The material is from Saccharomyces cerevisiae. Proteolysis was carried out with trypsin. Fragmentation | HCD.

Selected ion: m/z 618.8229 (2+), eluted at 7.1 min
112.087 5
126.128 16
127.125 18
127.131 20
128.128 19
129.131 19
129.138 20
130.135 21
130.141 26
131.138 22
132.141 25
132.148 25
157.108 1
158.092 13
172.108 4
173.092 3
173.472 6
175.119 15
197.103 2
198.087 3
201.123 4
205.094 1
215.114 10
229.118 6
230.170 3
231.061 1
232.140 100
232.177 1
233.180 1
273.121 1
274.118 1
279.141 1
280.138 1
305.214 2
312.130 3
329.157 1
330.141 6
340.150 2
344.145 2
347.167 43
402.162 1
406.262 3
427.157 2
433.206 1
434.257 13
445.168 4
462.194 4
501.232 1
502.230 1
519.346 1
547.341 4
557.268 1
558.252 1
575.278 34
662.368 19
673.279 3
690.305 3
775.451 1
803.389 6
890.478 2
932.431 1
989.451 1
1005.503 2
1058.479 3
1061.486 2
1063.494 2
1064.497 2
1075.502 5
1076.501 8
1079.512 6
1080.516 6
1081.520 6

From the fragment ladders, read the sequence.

The precursor appears at m/z 618.8229 with charge 2+; its neutral mass is 1235.631 Da.

With water plus a proton (19.018) as the starting point, the y ladder from the C-terminus reads:
y1 175.119: +156.101 = R
y2 232.140: +57.021 = G
y3 347.167: +115.027 = D
y4 462.194: +115.027 = D
y5 575.278: +113.084 = L/I
y6 690.305: +115.027 = D
y7 803.389: +113.084 = L/I
Last y ion to MH+: 433.25 = E with the terminal +304.21

From the N-terminus, the b series, with one proton (1.007) as its origin:
b1 434.257: +433.250 = E with the terminal +304.21
b2 547.341: +113.084 = L/I
b3 662.368: +115.027 = D
b4 775.451: +113.083 = L/I
b5 890.478: +115.027 = D
b6 1005.503: +115.025 = D
Beyond the last b ion, up to the whole peptide (MH+, less water): 213.12 = possibly G + R, or N + V (order not shown)

The spectrum matches (itraq8)-EIDIDDGR, whose calculated mass is 1235.630 Da. The masses do not tell L from I, so that choice is not read from the ladders.

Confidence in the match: 0.99
Peak annotations: 112.09 (R-NH3 immonium); 157.11 (y1-H2O); 158.09 (y1-NH3); 175.12 (y1); 201.12 (int(ID-CO)); 215.11 (y2-NH3); 229.12 (int(ID)); 231.06 (int(DD)); 232.14 (y2); 279.14 (y5-H2O++); 305.21 (tag ion); 329.16 (y3-H2O); 330.14 (y3-NH3); 344.15 (int(DID)); 347.17 (y3); 406.26 (a1); 434.26 (b1); 445.17 (y4-NH3); 462.19 (y4); 519.35 (a2); 547.34 (b2); 557.27 (y5-H2O); 558.25 (y5-NH3); 575.28 (y5); 662.37 (b3); 673.28 (y6-NH3); 690.31 (y6); 775.45 (b4); 803.39 (y7); 890.48 (b5); 1005.50 (b6)